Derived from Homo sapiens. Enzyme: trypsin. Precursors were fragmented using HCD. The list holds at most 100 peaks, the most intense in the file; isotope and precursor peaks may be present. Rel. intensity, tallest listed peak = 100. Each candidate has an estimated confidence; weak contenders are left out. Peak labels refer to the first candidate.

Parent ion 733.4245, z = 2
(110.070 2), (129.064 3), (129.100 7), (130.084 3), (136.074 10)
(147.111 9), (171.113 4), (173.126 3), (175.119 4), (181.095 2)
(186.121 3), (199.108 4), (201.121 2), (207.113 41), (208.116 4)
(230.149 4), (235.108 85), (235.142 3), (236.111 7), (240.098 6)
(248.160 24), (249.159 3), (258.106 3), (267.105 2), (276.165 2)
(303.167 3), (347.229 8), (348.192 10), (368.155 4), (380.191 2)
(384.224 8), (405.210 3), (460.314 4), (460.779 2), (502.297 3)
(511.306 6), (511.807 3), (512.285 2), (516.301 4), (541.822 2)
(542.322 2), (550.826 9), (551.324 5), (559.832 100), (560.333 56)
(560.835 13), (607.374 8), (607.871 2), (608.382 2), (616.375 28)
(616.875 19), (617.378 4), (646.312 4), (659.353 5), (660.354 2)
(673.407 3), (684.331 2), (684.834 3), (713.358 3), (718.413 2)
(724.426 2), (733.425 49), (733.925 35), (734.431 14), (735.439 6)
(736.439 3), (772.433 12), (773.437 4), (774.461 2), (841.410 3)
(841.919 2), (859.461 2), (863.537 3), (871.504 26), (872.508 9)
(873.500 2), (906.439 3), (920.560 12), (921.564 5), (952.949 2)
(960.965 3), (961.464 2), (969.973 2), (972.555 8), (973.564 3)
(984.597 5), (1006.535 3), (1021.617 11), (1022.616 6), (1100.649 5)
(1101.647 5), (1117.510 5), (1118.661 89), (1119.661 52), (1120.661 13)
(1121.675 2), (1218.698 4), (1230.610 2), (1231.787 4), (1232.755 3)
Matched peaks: 130.084 = y1-NH3, 136.074 = Y immonium, 147.111 = y1, 171.113 = int(PT-CO), 199.108 = int(PT), 207.113 = a2, 208.116 = a2 M+1, 230.149 = y2-H2O, 235.108 = b2, 236.111 = b2 M+1, 248.160 = y2, 347.229 = y3, 348.192 = b3, 384.224 = int(PTGK), 460.314 = y4, 460.779 = y8++, 502.297 = y9-H2O++, 511.306 = y9++, 511.807 = y9++ M+1, 512.285 = int(PTGKQ), 550.826 = y10-H2O++, 551.324 = y10-H2O++ M+1, 559.832 = y10++, 560.333 = y10++ M+1, 560.835 = y10++ M+2, 607.374 = y5, 608.382 = y5 M+1, 616.375 = y11++, 616.875 = y11++ M+1, 617.378 = y11++ M+2, 659.353 = int(PTGKQF), 660.354 = int(PTGKQF) M+1, 718.413 = y6-NH3, 724.426 = precursor-H2O++, 733.425 = precursor++, 733.925 = precursor++ M+1, 734.431 = precursor++ M+2, 859.461 = b8, 863.537 = y7, 920.560 = y8, 921.564 = y8 M+1, 1006.535 = b9, 1100.649 = y10-H2O, 1101.647 = y10-H2O M+1, 1118.661 = y10, 1119.661 = y10 M+1, 1120.661 = y10 M+2, 1121.675 = y10 M+3, 1218.698 = b11
First choice: AYLPTGKQFLVTK (99%)
Mods: none
Formula: C70H112N16O18
Precursor error: +0.3 ppm
Matched intensity: 79%
Backbone bonds with an ion: 10 of 12
Source protein: Ubiquitin-like-conjugating enzyme ATG3 (ATG3, Q9NT62)
Location: 65-77
Protein's organism: Homo sapiens
Observed mass: 1464.834 Da
Order not fixed by the main ion series: A1-Y2, K7-Q8